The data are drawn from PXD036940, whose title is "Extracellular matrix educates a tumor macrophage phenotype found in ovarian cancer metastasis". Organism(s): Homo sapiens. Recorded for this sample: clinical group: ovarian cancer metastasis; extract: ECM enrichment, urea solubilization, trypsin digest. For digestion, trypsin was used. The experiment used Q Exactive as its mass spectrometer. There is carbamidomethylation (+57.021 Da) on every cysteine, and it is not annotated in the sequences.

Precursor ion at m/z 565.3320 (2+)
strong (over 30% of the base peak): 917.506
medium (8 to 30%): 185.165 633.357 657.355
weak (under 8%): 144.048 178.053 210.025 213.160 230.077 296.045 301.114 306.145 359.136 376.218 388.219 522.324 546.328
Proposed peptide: VIGGGISGLSAAK [probable]
Modified residues: none | Chemical formula: C49H88N14O16 | Calculated mass: 1128.6503 Da | Precursor error: -0.7 ppm | Intensity explained: 80% | Organism: Homo sapiens | Observed mass: 1128.649 Da | Termini: one end was not made by the enzyme
Interpreted peaks: 376.218: y4; 546.328: y6; 633.357: y7; 917.506: y11; 213.160: b2; 185.165: a2